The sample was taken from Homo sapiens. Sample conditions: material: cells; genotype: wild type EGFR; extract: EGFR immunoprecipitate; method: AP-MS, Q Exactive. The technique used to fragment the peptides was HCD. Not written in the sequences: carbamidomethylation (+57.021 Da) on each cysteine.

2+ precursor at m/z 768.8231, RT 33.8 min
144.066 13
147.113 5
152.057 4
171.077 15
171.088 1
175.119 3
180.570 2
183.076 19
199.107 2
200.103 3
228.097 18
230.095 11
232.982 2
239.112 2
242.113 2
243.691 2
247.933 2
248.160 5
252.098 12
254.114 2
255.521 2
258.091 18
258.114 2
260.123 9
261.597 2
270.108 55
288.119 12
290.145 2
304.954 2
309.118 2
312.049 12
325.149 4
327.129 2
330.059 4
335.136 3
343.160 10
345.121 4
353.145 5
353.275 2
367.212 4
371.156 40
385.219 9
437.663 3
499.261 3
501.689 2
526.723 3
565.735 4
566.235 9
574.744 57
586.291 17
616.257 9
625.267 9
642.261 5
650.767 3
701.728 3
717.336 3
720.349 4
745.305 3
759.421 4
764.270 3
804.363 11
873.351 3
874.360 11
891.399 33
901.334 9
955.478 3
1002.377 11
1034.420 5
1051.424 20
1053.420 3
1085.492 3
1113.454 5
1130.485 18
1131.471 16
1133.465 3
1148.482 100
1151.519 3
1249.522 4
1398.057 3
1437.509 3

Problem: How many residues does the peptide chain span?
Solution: Residue count: 14.

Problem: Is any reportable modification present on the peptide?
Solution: Yes, it carries acetylation on the N-terminus.

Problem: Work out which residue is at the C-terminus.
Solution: Residue: lysine (K).

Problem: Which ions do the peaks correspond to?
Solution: y1 147.113, y2 248.160, y3 385.219, y4 499.261, y5 586.291, y6 717.336, y7 804.363, y8 891.399, y9 1051.424, y10 1148.482, y10^2 574.744, y11 1249.522, y11^2 625.267, b1 144.066, b3 288.119, y3-18 367.212, y10-18^2 565.735, y10-17^2 566.235, y11-18^2 616.257, b2-18 183.076, b3-18 270.108, b4-18 371.156, a3 260.123, int. TP 199.107, int. PC-28 230.095, int. HT 239.112, int. PC 258.091, int. GSTP 343.160, int. PCS 345.121

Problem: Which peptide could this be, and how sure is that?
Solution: (ac)-TGSTPCSSMSNHTK, almost certain, 99%

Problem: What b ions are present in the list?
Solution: b1 and b3.

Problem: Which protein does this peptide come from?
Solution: Serine/threonine-protein kinase 38 (STK38, Q15208), residues 4 to 17.